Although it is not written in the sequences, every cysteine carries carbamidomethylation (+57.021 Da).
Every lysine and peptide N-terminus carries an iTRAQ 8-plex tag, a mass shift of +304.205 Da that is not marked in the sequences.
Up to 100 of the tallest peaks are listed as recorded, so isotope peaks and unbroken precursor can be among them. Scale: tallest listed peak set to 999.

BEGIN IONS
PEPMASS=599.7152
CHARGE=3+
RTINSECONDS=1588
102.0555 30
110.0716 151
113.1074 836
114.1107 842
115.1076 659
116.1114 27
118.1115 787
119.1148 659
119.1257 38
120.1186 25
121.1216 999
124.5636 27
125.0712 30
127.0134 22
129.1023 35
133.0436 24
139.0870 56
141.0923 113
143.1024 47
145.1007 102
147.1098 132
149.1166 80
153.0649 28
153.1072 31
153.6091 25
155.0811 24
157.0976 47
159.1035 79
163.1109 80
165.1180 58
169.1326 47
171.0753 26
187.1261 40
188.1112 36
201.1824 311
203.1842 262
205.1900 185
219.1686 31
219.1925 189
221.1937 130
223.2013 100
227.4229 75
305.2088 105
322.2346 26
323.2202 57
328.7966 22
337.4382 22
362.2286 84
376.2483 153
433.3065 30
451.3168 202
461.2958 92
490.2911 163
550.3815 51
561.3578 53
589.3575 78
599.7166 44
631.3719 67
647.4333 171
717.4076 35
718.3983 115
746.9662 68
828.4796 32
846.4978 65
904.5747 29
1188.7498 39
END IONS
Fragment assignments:
451.3168 y1+
550.3815 y2+
647.4333 y3+
376.2483 b1+
490.2911 b2+
589.3575 b3+
718.3983 b4+
433.3065 y1-H2O+
561.3578 a3+
599.7166 prec+++
102.0555 imm(E)
305.2088 cleaved tag
113.1074 tag reporter
114.1107 tag reporter
115.1076 tag reporter
116.1114 tag reporter
118.1115 tag reporter
119.1148 tag reporter
120.1186 tag reporter
121.1216 tag reporter
Sequence: ANVEKPVK (99%)
Elemental formula: C60[13C]21H141N20[15N]3O21 | Calculated monoisotopic mass: 1796.1288 Da | Explained intensity: 65% | Bond coverage: 7 of 7 | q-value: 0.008 | Measured neutral mass: 1796.124 Da

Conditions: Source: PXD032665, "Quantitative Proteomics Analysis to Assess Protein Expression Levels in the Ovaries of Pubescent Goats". The sample was obtained from Capra hircus. Sample conditions: strain: Anhui white goat; material: ovary; itraq mix: prepubertal and pubertal ovaries. The peptides result from digestion with trypsin. Instrument: Q Exactive HF.